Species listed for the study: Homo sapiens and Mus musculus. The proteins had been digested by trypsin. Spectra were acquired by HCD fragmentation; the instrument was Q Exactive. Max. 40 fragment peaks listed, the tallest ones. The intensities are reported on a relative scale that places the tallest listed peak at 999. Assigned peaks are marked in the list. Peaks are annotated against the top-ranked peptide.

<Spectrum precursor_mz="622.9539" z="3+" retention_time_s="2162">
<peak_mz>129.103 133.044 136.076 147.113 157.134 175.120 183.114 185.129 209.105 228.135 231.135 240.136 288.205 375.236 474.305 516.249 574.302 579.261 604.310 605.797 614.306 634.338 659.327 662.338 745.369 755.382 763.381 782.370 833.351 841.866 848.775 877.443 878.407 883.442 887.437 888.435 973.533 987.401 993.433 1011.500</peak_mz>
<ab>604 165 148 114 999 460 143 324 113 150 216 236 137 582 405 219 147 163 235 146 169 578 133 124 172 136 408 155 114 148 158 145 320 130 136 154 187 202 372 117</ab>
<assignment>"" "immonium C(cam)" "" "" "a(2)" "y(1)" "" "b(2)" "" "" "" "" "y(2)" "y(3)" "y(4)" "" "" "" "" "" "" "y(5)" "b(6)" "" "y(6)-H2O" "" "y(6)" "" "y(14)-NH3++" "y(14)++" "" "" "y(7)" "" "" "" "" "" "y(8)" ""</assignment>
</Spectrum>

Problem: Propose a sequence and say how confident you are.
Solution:
- AIEKGC[Carbamidomethyl]SQDDEC[Carbamidomethyl]VSLR 0.99

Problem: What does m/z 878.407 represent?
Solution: m/z: 878.407 | Ion: y(7) | Description: the last 7 residues (DECVSLR), charge 1+

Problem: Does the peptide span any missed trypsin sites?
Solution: 1 missed: after K4.

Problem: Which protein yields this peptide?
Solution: Disks large-associated protein 1 (DLGAP1, O14490, Homo sapiens), residues 497 to 512; number of other genes with the same peptide: 1.